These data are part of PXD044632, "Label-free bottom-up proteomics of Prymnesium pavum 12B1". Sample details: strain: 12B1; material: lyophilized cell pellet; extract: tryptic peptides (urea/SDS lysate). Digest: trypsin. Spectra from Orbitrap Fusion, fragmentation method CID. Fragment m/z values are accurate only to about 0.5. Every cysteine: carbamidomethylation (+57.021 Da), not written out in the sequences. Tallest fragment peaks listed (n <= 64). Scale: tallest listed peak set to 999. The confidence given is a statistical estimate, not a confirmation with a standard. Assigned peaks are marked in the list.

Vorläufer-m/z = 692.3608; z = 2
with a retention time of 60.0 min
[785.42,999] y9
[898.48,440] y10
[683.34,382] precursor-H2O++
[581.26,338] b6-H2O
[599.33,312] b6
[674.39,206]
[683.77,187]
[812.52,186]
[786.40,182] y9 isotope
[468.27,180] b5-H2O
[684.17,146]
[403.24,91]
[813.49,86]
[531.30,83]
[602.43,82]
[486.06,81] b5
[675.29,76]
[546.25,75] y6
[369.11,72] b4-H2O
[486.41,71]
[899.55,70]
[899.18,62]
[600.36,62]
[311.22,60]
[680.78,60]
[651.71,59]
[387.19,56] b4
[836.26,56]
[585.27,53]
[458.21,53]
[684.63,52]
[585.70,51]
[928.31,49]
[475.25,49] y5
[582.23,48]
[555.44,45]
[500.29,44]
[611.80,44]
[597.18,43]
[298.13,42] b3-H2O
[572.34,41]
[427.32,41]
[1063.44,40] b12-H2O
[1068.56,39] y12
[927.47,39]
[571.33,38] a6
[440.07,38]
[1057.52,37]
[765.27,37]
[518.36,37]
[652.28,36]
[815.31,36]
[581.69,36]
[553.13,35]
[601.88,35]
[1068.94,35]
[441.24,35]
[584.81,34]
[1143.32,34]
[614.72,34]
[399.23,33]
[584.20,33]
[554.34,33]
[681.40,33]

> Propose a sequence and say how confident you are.
1. ESVAVLPAAADGGAR [0.99]

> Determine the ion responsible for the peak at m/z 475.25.
You are looking at y5 at m/z 475.25, which corresponds to the last 5 residues (DGGAR), charge 1+.

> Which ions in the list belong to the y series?
y5, y6, y9, y10 and y12.

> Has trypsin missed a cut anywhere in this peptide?
No missed sites.

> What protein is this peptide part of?
Nucleoside phosphorylase domain-containing protein (AB1Y20_014158, A0AB34IDH5), residues 106 to 120.